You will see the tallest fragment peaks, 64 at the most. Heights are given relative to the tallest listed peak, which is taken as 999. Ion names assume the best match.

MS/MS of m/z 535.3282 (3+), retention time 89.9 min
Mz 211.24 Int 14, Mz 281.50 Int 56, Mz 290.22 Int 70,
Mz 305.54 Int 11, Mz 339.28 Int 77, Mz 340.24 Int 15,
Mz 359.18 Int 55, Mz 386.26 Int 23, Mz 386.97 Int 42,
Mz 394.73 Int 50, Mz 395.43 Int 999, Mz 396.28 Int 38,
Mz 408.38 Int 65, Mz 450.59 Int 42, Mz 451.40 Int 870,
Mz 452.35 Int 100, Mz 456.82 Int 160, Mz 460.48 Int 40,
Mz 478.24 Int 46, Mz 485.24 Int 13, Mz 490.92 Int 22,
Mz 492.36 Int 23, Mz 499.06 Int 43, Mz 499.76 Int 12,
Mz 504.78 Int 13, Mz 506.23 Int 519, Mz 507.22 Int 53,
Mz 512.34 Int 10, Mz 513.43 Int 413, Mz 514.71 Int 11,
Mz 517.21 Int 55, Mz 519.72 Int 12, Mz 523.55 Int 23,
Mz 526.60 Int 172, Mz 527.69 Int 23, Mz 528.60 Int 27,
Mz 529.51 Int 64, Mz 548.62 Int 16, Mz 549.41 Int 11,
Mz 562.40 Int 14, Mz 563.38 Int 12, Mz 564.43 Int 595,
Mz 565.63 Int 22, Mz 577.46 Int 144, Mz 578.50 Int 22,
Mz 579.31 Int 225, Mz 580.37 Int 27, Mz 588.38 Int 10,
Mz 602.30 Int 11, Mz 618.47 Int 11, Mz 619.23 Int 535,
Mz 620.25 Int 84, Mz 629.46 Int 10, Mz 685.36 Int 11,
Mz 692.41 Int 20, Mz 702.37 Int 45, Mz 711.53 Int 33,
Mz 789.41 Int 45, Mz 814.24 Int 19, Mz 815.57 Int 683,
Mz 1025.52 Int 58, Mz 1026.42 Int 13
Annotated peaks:
  451.40 y1
  579.31 y2
  290.22 y2²⁺
  789.41 y4
  395.43 y4²⁺
  702.37 b3
  815.57 b4
  408.38 b4²⁺
  456.82 b5²⁺
  1025.52 b6
  513.43 b6²⁺
  529.51 parent-H2O³⁺
  580.37 y2+i
  1026.42 b6+i
Best candidate: [TMTpro]-FSYLPIQK[TMTpro]
How sure: secure, 99%
Modifications: a TMTpro tag on the N-terminus and a TMTpro tag on K8
Theoretical neutral mass: 1602.9631 Da
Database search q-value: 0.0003
Organism: Homo sapiens
Measured neutral mass: 1602.963 Da

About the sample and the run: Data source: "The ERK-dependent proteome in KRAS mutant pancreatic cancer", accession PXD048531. Sample: Homo sapiens. Conditions of this sample: material: cultured cells; health: pancreatic ductal adenocarcinoma (KRAS mutant); extract: total peptides (global proteome); multiplexed conditions: SCH772984 1 uM vs vehicle (DMSO), 1 h and 24 h; fraction: 8. Enzyme used for proteolysis: trypsin. Instrument: Orbitrap Fusion Lumos (fragmentation by CID). Low-resolution MS/MS; allow 0.5 m/z on fragment masses.